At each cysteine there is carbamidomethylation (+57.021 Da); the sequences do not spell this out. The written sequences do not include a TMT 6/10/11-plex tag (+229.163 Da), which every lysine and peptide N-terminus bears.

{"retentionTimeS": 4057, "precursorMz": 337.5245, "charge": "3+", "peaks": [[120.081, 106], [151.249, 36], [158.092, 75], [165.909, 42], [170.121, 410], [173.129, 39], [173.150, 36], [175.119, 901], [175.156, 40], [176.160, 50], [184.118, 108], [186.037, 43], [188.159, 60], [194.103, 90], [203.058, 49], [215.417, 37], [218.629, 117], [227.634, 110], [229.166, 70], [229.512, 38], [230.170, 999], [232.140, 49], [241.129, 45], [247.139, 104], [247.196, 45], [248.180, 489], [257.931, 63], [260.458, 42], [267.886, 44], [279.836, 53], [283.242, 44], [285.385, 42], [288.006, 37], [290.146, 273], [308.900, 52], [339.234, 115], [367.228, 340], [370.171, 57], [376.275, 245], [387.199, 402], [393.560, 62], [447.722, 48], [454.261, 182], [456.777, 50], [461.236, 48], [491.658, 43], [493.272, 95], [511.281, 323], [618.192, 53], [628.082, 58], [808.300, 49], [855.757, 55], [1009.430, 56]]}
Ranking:
* HSVAPDR (less likely)
* HSVADPR (less likely)
These differ by one swap of neighbours.
Observed mass: 1009.552 Da
Assignments for the leading candidate:
y1-NH3+: 158.092
y1+: 175.119
b1++: 184.118
y3++: 194.103
b2-H2O++: 218.629
b2++: 227.634
intact tag: 230.170
y2+: 290.146
a1+: 339.234
b1+: 367.228
y3-NH3+: 370.171
y3+: 387.199
b2+: 454.261

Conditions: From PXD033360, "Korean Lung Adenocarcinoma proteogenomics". Sample from Homo sapiens. Sample conditions: material: lung tissue; clinical group: never-smoker lung adenocarcinoma without EGFR or ALK alteration; extract: tryptic peptides, high-pH reversed-phase fraction, global proteome; fraction: 21. The proteins were cleaved with trypsin. Setup: Q Exactive, HCD.